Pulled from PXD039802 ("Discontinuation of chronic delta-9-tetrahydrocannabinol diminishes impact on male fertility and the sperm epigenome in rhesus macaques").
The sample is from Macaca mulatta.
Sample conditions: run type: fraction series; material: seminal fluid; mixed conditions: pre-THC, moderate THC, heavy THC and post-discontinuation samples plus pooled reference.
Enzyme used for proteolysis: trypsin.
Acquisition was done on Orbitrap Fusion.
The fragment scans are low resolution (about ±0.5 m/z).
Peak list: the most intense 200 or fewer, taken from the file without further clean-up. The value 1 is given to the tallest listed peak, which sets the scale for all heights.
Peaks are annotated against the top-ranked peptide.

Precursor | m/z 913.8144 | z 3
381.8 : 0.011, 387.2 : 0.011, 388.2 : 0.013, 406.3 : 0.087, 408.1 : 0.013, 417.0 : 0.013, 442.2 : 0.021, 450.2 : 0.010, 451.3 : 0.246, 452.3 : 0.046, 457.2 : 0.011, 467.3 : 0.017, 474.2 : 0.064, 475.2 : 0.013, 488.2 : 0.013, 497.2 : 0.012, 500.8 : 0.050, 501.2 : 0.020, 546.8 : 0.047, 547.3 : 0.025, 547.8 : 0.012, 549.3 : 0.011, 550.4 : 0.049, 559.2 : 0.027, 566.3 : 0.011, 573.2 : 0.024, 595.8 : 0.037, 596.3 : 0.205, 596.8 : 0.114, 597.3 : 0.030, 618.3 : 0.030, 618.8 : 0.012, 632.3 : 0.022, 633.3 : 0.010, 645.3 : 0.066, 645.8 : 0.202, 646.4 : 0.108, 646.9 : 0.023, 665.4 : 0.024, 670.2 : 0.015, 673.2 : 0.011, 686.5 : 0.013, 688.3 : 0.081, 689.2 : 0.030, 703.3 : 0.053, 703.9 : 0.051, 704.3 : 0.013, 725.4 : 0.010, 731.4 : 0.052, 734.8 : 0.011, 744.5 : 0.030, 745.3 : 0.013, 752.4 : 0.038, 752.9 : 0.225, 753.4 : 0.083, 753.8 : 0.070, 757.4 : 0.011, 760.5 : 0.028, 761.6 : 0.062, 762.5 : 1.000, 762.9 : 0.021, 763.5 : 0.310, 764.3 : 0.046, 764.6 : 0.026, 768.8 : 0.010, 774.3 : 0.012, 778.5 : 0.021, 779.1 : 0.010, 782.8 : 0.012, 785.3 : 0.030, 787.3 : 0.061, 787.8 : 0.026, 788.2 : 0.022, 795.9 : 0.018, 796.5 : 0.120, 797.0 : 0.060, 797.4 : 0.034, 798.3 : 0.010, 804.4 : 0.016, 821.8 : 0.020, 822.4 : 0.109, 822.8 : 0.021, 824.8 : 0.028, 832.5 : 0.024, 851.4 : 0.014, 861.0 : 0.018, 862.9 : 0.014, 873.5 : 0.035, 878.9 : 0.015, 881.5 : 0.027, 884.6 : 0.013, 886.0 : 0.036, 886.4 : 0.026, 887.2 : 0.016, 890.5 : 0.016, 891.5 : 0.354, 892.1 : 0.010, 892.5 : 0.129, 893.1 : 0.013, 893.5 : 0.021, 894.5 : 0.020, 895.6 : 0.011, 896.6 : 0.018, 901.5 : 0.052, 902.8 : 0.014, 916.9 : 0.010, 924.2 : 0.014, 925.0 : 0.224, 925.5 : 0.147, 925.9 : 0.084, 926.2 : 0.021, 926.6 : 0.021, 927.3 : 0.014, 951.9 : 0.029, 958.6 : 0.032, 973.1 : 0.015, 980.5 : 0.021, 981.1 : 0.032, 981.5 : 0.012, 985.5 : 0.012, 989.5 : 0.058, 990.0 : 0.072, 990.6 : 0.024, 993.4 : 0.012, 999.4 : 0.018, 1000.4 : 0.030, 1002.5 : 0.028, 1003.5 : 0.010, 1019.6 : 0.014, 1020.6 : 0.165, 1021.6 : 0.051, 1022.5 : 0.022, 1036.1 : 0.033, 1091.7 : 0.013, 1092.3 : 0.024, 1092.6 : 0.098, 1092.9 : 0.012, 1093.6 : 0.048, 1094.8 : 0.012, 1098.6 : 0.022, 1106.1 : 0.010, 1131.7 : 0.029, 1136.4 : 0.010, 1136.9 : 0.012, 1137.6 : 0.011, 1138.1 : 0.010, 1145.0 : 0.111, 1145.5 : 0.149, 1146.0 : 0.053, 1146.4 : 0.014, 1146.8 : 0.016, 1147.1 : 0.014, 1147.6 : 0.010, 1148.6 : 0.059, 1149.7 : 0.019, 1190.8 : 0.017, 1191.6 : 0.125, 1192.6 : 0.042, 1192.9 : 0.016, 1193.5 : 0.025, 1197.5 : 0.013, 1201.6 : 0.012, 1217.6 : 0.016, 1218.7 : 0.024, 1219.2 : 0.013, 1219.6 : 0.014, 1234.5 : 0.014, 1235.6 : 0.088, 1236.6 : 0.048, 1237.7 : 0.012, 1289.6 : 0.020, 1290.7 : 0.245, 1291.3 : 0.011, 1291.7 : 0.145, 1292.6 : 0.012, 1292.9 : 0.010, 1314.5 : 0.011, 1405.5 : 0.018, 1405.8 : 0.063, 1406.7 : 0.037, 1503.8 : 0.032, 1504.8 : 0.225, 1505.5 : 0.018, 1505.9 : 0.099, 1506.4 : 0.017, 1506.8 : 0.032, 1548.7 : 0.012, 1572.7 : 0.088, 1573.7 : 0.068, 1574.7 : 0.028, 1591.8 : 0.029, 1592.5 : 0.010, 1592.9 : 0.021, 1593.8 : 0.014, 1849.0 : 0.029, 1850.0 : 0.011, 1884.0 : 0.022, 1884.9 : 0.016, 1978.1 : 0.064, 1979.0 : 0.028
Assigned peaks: none
Putative peptide: none found
Precursor neutral mass: 2738.421 Da